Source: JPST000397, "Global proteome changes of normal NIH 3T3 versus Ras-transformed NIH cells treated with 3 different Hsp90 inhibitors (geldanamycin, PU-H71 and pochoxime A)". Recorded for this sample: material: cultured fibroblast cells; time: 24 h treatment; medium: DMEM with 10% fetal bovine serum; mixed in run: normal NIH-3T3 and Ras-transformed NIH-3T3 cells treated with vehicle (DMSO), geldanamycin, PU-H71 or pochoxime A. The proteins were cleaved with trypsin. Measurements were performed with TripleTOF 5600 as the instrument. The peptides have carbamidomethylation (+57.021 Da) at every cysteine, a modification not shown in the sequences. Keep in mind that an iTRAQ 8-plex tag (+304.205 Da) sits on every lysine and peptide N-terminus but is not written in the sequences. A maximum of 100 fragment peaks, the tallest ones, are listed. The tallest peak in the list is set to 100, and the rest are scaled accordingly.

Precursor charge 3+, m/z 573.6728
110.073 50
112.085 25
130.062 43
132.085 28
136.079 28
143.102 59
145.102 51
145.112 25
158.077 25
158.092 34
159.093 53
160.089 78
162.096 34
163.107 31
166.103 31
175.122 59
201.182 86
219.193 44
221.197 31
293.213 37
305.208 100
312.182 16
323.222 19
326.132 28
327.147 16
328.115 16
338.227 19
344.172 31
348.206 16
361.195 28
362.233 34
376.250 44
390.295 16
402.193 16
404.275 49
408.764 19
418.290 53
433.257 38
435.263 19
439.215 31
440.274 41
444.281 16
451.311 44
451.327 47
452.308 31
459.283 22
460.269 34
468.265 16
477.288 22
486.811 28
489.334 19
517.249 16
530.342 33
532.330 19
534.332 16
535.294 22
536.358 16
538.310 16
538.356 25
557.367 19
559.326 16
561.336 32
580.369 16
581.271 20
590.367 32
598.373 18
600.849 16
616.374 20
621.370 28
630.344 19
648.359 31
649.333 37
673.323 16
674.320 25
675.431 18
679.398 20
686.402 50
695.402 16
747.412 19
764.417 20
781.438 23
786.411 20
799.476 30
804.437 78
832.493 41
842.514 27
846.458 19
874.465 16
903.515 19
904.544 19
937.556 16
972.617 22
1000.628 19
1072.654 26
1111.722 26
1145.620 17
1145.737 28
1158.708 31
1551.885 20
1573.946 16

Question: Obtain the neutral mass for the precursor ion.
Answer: Multiplying (m/z − 1.00728) by 3 gives a neutral mass of 1717.997 Da.

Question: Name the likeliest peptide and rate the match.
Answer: LREIVGVSTVWR (0.99)

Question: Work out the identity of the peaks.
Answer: 158.09 is y1-NH3, 159.09 is imm(W), 175.12 is y1, 344.17 is y2-NH3, 361.20 is y2, 390.30 is a1, 408.76 is b4 2+, 418.29 is b1, 460.27 is y3, 486.81 is b6 2+, 557.37 is b2-NH3, 621.37 is b9-H2O 2+, 630.34 is y5-H2O, 648.36 is y5, 686.40 is b3-NH3, 747.41 is y6, 786.41 is y7-H2O, 804.44 is y7, 903.52 is y8, 972.62 is b6, 1145.62 is y10, 1158.71 is b8

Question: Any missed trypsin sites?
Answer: 1, located after R2.